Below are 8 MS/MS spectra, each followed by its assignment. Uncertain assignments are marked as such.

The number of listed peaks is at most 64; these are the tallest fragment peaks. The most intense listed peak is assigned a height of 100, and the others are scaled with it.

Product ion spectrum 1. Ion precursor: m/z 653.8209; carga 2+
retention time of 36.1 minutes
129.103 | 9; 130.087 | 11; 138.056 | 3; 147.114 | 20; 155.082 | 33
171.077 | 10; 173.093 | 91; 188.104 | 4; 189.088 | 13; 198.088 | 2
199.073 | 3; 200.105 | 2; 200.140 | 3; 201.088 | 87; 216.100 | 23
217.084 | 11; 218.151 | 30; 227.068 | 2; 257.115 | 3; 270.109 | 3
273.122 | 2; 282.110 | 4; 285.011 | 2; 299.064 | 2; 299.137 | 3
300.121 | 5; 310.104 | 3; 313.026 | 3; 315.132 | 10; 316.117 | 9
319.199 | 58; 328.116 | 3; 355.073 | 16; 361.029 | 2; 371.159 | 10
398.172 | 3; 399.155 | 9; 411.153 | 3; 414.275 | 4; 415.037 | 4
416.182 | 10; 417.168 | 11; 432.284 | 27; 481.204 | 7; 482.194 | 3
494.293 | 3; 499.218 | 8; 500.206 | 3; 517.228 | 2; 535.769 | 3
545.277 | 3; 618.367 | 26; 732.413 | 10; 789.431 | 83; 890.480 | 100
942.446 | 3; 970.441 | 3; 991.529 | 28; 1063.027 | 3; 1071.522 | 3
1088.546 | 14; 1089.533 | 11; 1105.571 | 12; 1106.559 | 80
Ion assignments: 147.114 is y1, 218.151 is y2, 319.199 is y3, 432.284 is y4, 618.367 is y5, 732.413 is y6, 789.431 is y7, 890.480 is y8, 991.529 is y9, 1106.559 is y10, 201.088 is b2, 316.117 is b3, 417.168 is b4, 129.103 is y1-H2O, 130.087 is y1-NH3, 200.140 is y2-H2O, 414.275 is y4-H2O, 1088.546 is y10-H2O, 1089.533 is y10-NH3, 399.155 is b4-H2O, 500.206 is b5-H2O, 970.441 is b9-H2O, 173.093 is a2, 189.088 is internal N(+0.98)T-CO, 199.073 is internal N(+0.98)T-H2O, 217.084 is internal N(+0.98)T, 273.122 is internal TGN
Possible peptides:
1) AEN(+0.98)TTGNWLTAK (firm)

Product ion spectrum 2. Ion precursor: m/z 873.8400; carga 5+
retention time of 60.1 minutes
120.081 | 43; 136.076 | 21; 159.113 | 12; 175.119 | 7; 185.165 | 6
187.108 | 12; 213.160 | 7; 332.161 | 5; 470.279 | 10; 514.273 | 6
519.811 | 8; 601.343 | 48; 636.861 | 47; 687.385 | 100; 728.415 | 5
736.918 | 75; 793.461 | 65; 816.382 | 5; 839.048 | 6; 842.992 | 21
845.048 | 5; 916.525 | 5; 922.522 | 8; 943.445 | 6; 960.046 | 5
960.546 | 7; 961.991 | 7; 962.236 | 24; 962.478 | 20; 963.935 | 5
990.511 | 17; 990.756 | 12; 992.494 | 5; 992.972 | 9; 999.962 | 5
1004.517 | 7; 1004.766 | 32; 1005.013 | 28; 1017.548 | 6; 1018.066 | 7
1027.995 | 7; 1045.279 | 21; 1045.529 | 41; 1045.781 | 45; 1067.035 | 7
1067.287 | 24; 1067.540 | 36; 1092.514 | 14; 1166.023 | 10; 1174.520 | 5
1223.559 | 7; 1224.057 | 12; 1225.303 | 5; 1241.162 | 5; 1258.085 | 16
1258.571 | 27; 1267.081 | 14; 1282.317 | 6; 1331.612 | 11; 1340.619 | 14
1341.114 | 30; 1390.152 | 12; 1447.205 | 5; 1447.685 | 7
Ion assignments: 175.119 is y1, 470.279 is y9++, 519.811 is y10++, 601.343 is y11++, 636.861 is y12++, 687.385 is y13++, 736.918 is y14++, 793.461 is y15++, 842.992 is y16++, 916.525 is y17++, 960.046 is y18++, 1017.548 is y19++, 1282.317 is y35+++, 187.108 is b2, 1027.995 is b19++, 1092.514 is b20++, 1223.559 is b22++, 1267.081 is b23++, 845.048 is b23+++, 1340.619 is b24++, 1390.152 is b25++, 922.522 is y9-NH3, 728.415 is y14-NH3++, 332.161 is b3-H2O, 1258.085 is b23-H2O++, 1258.571 is b23-NH3++, 1331.612 is b24-H2O++, 159.113 is a2, 185.165 is internal VI-CO, 213.160 is internal VI, 120.081 is immonium F, 136.076 is immonium Y, 960.546 is y18++ isotope, 1224.057 is b22++ isotope, 1341.114 is b24++ isotope
Possible peptides:
1) VSYGIGDEEHDQEGRVIVAEFDSFVLVTAYVPNAGRGLVR via the M+1 peak (good)

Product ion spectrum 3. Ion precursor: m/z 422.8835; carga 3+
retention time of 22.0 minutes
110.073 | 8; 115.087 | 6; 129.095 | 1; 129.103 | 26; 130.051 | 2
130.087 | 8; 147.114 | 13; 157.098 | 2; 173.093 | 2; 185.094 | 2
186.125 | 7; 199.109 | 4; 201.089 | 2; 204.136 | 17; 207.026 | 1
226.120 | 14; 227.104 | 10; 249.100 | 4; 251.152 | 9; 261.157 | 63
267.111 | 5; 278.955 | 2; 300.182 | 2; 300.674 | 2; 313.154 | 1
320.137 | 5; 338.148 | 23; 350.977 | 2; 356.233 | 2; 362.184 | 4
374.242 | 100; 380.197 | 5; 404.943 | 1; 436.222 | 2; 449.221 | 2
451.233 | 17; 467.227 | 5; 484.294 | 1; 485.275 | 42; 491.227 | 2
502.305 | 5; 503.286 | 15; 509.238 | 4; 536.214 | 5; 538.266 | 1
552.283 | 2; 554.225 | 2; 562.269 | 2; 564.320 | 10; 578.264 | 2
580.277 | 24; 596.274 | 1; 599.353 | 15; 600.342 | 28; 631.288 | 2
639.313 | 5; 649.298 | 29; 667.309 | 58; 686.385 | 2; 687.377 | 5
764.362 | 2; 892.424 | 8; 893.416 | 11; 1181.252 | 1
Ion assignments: 147.114 is y1, 204.136 is y2, 261.157 is y3, 374.242 is y4, 503.286 is y5, 600.342 is y6, 300.674 is y6++, 687.377 is y7, 201.089 is b2, 338.148 is b3, 451.233 is b4, 226.120 is b4++, 580.277 is b5, 667.309 is b6, 764.362 is b7, 129.103 is y1-H2O, 130.087 is y1-NH3, 186.125 is y2-H2O, 356.233 is y4-H2O, 320.137 is b3-H2O, 562.269 is b5-H2O, 649.298 is b6-H2O, 173.093 is a2, 552.283 is a5, 639.313 is a6, 157.098 is internal SP-CO, 185.094 is internal SP, 199.109 is internal PQ(+0.98)-CO, 227.104 is internal PQ(+0.98), 249.100 is internal EH-H2O, 251.152 is internal HL, 267.111 is internal EH, 362.184 is internal EHL-H2O, 380.197 is internal EHL, 467.227 is internal HLES, 509.238 is internal EHLE, 110.073 is immonium H
Possible peptides:
1) AEHLESPQ(+0.98)LGGK (tentative)
2) AEHLESPQLGGK via the M+1 peak (speculative)

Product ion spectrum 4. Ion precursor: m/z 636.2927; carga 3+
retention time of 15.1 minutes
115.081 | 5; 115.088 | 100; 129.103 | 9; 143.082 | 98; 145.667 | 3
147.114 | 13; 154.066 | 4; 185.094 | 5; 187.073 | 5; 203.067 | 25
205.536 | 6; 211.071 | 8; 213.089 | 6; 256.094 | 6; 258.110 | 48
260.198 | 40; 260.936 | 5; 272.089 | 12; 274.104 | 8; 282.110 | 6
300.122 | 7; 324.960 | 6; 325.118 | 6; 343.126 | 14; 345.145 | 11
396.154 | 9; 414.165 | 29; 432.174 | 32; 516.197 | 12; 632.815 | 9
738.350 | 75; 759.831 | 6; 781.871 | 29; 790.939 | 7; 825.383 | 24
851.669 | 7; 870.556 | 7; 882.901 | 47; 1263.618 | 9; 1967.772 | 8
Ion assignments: 147.114 is y1, 260.198 is y2, 1263.618 is y11, 738.350 is y13++, 781.871 is y14++, 825.383 is y15++, 882.901 is y16++, 143.082 is b2, 258.110 is b3, 345.145 is b4, 432.174 is b5, 129.103 is y1-H2O, 414.165 is b5-H2O, 115.088 is a2, 185.094 is internal SP, 187.073 is internal AD, 203.067 is internal DS, 213.089 is internal PD, 256.094 is internal ADS-H2O, 274.104 is internal ADS, 282.110 is internal SPD-H2O, 300.122 is internal SPD, 516.197 is internal PDTSD
Possible peptides:
1) AADSSPDTSDNEAKEEIK (good)

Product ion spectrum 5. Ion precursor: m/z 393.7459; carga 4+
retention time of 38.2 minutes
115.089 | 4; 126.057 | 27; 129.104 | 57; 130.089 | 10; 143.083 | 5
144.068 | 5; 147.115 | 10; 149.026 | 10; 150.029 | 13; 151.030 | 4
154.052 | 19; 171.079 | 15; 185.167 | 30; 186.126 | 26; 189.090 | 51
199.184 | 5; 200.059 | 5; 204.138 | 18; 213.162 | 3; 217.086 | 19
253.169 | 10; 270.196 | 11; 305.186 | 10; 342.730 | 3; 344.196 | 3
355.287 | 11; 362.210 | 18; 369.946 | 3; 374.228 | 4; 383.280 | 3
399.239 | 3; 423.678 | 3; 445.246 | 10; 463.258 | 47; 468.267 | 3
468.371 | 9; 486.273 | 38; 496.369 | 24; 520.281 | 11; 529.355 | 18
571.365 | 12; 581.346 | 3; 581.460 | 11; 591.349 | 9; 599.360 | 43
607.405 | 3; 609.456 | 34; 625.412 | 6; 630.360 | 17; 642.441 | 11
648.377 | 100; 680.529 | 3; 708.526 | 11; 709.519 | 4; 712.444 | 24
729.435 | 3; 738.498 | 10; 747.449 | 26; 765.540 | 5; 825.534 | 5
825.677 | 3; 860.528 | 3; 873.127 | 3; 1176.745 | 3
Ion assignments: 147.115 is y1, 204.138 is y2, 305.186 is y3, 362.210 is y4, 463.258 is y5, 591.349 is y6, 648.377 is y7, 747.449 is y8, 374.228 is y8++, 860.528 is y9, 217.086 is b2, 486.273 is b4, 599.360 is b5, 712.444 is b6, 825.534 is b7, 129.104 is y1-H2O, 130.089 is y1-NH3, 186.126 is y2-H2O, 344.196 is y4-H2O, 445.246 is y5-H2O, 630.360 is y7-H2O, 729.435 is y8-H2O, 468.267 is b4-H2O, 581.346 is b5-H2O, 189.090 is a2, 571.365 is a5, 185.167 is internal LV-CO, 213.162 is internal LV, 270.196 is internal LR, 383.280 is internal LRI, 399.239 is internal ELR, 496.369 is internal LRII
Possible peptides:
1) SELRIILVGKTGTGK (firm)

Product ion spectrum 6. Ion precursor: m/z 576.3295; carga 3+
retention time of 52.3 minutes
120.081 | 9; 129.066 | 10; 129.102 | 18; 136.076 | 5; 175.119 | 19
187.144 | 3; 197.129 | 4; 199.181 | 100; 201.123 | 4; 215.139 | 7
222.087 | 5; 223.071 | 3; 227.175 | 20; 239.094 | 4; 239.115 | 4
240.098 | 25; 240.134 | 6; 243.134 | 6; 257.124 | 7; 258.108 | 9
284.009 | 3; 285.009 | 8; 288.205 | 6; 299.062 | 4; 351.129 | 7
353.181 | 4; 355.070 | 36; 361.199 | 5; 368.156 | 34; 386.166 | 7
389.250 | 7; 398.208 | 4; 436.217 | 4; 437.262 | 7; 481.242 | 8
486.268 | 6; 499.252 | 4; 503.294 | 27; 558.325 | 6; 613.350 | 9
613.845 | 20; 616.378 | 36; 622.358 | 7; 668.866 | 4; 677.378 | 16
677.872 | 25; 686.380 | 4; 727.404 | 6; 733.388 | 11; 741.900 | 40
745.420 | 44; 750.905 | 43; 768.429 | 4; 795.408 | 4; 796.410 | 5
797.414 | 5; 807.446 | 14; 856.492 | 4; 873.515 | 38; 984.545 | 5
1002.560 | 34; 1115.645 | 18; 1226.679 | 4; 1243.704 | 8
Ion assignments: 175.119 is y1, 288.205 is y2, 389.250 is y3, 503.294 is y4, 616.378 is y5, 745.420 is y6, 873.515 is y7, 437.262 is y7++, 1002.560 is y8, 1115.645 is y9, 558.325 is y9++, 1243.704 is y10, 622.358 is y10++, 686.380 is y11++, 750.905 is y12++, 807.446 is y13++, 227.175 is b2, 486.268 is y4-NH3, 727.404 is y6-H2O, 856.492 is y7-NH3, 984.545 is y8-H2O, 1226.679 is y10-NH3, 613.350 is y10-H2O++, 613.845 is y10-NH3++, 677.378 is y11-H2O++, 677.872 is y11-NH3++, 741.900 is y12-H2O++, 199.181 is a2, 187.144 is internal TL-CO, 197.129 is internal TL-H2O, 215.139 is internal TL, 243.134 is internal IQ(+0.98), 257.124 is internal QQ, 258.108 is internal Q(+0.98)Q, 386.166 is internal Q(+0.98)QQ, 499.252 is internal IQ(+0.98)QQ
Possible peptides:
1) LIQ(+0.98)QQLEKELNTLR (good)
2) LIQQ(+0.98)QLEKELNTLR (speculative)

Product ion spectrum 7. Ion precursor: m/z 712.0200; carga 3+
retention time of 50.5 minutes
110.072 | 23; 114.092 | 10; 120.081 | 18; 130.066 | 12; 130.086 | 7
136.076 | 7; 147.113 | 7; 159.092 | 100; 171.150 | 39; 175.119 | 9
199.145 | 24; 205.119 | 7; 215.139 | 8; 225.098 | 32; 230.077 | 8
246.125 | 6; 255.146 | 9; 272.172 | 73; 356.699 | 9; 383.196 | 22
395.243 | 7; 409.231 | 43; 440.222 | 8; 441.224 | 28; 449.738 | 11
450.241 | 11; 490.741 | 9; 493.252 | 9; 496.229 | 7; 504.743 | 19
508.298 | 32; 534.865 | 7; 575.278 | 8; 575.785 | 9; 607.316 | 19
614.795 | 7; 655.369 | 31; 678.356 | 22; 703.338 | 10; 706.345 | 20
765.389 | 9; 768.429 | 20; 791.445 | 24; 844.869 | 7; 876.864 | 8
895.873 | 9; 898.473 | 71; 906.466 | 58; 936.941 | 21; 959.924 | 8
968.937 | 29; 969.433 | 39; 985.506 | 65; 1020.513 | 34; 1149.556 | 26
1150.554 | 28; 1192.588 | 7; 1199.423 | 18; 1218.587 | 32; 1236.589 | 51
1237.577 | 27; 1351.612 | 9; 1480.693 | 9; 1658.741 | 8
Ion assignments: 175.119 is y1, 272.172 is y2, 409.231 is y3, 205.119 is y3++, 508.298 is y4, 655.369 is y5, 356.699 is y6++, 898.473 is y7, 449.738 is y7++, 985.506 is y8, 493.252 is y8++, 614.795 is y10++, 395.243 is b3, 607.316 is b5, 678.356 is b6, 791.445 is b7, 906.466 is b8, 1020.513 is b9, 1149.556 is b10, 575.278 is b10++, 1236.589 is b11, 255.146 is y2-NH3, 441.224 is y7-NH3++, 1218.587 is b11-H2O, 114.092 is a1, 706.345 is precursor-NH3+++, 230.077 is internal DN, 110.072 is immonium H, 120.081 is immonium F, 159.092 is immonium W, 450.241 is y7++ isotope, 575.785 is b10++ isotope, 1150.554 is b10 isotope
Possible peptides:
1) (+42.01)-VPRPDALDNESWGFVHPR (firm)

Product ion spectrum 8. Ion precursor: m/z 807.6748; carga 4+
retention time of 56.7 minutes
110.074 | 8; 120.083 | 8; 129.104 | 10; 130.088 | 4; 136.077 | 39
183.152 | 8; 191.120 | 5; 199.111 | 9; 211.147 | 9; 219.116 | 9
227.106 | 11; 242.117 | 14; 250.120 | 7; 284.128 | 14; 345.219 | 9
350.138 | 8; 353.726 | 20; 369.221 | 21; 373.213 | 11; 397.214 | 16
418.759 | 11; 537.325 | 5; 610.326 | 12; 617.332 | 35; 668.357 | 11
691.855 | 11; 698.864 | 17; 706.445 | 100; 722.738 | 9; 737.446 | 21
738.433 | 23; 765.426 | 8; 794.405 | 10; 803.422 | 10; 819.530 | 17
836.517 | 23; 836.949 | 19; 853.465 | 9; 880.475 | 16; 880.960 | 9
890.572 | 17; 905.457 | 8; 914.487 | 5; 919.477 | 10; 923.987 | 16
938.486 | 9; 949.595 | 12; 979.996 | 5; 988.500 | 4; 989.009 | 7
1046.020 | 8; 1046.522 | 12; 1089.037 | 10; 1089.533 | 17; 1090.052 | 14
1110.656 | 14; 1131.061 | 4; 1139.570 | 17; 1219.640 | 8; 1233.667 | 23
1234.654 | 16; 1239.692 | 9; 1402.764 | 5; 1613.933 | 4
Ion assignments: 836.949 is y14++, 880.475 is y15++, 923.987 is y16++, 988.500 is y17++, 1046.020 is y18++, 1089.533 is y19++, 737.446 is b7, 369.221 is b7++, 836.517 is b8, 418.759 is b8++, 949.595 is b9, 129.104 is y1-H2O, 130.088 is y1-NH3, 979.996 is y17-NH3++, 1131.061 is y20-H2O++, 803.422 is precursor-NH3++++, 110.074 is immonium H, 989.009 is y17++ isotope, 1046.522 is y18++ isotope
Possible peptides:
1) RPTPATLVLTSDQ(+0.98)SSPEIDEDRIPNPHLK (fair)
2) RPTPATLVLTSDQSSPEIDEDRIPN(+0.98)PHLK (speculative)

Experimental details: The biological source of the sample is Homo sapiens. Proteins were digested with trypsin. Frag. method: HCD.